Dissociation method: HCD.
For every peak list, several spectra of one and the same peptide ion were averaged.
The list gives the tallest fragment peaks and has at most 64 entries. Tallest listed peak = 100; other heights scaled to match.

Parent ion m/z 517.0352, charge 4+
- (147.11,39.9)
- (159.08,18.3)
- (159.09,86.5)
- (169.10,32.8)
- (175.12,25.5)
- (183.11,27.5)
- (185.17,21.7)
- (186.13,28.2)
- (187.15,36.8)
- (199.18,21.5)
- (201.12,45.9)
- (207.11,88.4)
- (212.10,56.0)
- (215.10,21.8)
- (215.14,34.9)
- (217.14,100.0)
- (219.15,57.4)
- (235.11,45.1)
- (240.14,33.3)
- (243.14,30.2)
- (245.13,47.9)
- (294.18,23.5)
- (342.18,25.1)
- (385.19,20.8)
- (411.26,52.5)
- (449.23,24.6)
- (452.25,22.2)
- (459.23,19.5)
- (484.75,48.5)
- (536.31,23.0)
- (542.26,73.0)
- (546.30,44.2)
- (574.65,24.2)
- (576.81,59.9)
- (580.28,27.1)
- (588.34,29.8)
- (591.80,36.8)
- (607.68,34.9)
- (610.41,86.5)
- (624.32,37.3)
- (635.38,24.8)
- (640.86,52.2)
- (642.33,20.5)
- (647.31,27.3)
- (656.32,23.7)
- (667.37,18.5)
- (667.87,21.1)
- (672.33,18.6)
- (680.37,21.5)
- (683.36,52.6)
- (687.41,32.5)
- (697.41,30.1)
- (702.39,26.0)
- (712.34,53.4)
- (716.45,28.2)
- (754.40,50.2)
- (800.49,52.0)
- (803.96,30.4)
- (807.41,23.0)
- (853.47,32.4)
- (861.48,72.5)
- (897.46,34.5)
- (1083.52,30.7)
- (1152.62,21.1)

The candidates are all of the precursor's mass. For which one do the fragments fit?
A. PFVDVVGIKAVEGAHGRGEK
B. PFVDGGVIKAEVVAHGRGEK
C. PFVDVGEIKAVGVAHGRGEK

PFVDGGVIKAEVVAHGRGEK, option B.

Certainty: very high
Fragment ions: y1 +K 147.11, y5 546.30, y6 +H 683.36, y6++ 342.18, y7 +A 754.40, y8 +V 853.47, y11 +AEV 1152.62, y11++ 576.81, y12++ +K 640.86, y13++ +I 697.41, y16++ +GGV 803.96, y16+++ 536.31, y17++ +D 861.48, y17+++ 574.65, y18+++ +V 607.68, b2 +PF 245.13, b4 +VD 459.23, a2 217.14